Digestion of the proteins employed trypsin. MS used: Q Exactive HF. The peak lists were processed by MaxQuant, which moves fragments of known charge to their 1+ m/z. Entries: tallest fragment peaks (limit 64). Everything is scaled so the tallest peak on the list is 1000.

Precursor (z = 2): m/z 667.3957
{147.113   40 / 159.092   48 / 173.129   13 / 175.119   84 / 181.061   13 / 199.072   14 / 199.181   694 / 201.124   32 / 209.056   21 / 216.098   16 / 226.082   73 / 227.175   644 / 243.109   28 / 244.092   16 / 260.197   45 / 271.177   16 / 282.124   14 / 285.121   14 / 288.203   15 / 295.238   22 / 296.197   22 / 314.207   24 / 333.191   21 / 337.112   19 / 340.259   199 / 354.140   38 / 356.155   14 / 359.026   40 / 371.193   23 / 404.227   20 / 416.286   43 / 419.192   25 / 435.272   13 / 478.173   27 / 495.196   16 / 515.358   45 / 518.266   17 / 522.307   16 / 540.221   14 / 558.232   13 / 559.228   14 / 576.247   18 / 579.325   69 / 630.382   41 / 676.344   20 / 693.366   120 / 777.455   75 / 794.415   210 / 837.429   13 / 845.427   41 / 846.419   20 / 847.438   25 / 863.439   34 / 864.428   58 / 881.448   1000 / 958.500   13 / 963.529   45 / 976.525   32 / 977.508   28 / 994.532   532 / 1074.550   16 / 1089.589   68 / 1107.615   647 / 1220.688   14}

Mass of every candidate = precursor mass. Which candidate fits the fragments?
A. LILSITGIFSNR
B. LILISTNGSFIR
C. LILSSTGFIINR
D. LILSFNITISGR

Option: B; peptide: LILISTNGSFIR. b and y ion matches: 8 for A, 12 for B, 6 for C and 6 for D.

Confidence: 0.99
Identified fragments: 175.119 -> y1 +R | 288.203 -> y2 +I | 435.272 -> y3 +F | 522.307 -> y4 +S | 579.325 -> y5 +G | 693.366 -> y6 +N | 794.415 -> y7 +T | 881.448 -> y8 +S | 994.532 -> y9 +I | 1107.615 -> y10 +L | 227.175 -> b2 +LI | 340.259 -> b3 +L | 271.177 -> y2-NH3 | 676.344 -> y6-NH3 | 863.439 -> y8-H2O | 864.428 -> y8-NH3 | 976.525 -> y9-H2O | 977.508 -> y9-NH3 | 199.181 -> a2 | 173.129 -> internal IS-CO | 201.124 -> internal IS | 216.098 -> internal TN | 296.197 -> internal LIS-H2O | 314.207 -> internal LIS